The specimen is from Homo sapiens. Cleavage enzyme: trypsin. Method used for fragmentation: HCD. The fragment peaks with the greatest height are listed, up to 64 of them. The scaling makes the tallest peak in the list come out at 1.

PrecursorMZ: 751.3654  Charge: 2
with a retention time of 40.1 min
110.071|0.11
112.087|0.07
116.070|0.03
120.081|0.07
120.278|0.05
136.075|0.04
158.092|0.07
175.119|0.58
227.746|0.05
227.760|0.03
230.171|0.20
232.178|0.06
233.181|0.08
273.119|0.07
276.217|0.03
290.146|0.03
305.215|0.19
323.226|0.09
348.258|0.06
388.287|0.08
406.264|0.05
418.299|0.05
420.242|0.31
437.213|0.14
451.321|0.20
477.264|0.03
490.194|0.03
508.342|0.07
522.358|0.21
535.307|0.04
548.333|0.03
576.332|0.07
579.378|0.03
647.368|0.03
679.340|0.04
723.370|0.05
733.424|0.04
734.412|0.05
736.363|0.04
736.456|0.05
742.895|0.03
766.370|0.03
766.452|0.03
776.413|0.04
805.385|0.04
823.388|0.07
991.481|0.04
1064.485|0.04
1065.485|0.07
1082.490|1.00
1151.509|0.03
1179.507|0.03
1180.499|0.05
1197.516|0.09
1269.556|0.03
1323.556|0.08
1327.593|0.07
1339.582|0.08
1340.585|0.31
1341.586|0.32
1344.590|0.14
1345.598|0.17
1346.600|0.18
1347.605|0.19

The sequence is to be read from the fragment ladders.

The precursor's neutral mass is 1500.716 Da, given m/z 751.3654 and charge 2+.

y series, C-terminal end first, starting from the mass of water plus a proton (19.018):
y1 175.119: +156.101 = R
y2 290.146: +115.027 = D
y3 437.213: +147.067 = F
y5 679.340: +242.127 = a gap that fits E + L/I (order open)
y6 766.370: +87.030 = S
y(n) 1082.490: +316.120 = a gap that fits C(+57.02) + R (order open)
From the final y ion to the whole peptide (MH+): 419.23 = perhaps D, after taking off the terminal +304.21

b ladder as read from the N-terminus, with a proton (1.007) as the base:
b1 420.242: +419.235 = perhaps D, after taking off the terminal +304.21
b2 477.264: +57.022 = G
b3 576.332: +99.068 = V
b4 736.363: +160.031 = C(+57.02)
b5 823.388: +87.025 = S

Sequence with mass gaps: (419.235 Da)GVC[+57.0215]S(242.127 Da)FDR.

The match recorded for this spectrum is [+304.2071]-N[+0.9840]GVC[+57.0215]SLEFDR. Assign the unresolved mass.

Gap 419.235 -> [+304.2071]-N[+0.9840] (419.234)
Gap 242.127 -> LE (242.127)
The peptide's calculated mass is 1500.720 Da.

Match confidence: near certain
Assignments: 1082.490 [y9], 175.119 [y1], 420.242 [b1], 305.215 [cleaved tag], 437.213 [y3], 576.332 [b3], 120.081 [immonium F], 273.119 [y2-NH3], 158.092 [y1-NH3], 112.087 [immonium R-NH3], 823.388 [b5], 1064.485 [y9-H2O], 736.363 [b4], 679.340 [y5], 805.385 [b5-H2O], 766.370 [y6], 477.264 [b2], 490.194 [int C[+57.0215]SLE], 548.333 [a3], 290.146 [y2]